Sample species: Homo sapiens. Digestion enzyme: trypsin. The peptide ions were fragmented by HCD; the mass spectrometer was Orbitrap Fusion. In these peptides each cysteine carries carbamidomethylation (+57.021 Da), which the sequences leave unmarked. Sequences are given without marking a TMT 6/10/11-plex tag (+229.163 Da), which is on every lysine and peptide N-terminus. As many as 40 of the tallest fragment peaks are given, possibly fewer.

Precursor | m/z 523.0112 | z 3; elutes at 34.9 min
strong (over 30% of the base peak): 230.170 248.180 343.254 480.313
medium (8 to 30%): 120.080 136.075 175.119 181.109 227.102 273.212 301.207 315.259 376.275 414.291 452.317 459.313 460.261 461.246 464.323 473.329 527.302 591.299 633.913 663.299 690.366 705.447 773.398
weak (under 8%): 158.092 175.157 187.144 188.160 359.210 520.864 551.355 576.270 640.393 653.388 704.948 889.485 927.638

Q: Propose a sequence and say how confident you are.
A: APELPKPK 99%

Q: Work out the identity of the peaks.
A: cleaved tag 230.170; a1+ 273.212; b1+ 301.207; y1+ 376.275; y4++ 464.323; y2+ 473.329; y5++ 520.864; b3+ 527.302; y7++ 633.913; y4+ 927.638

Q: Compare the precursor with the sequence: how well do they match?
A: The m/z calculates to 523.0111, so the error is +0.3 ppm.

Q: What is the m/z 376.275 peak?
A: What appears at m/z 376.275 is y1+, namely the last residue (K), charge 1+.

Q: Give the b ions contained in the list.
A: b1 and b3.

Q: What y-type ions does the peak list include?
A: y1, y2, y4, y5 and y7.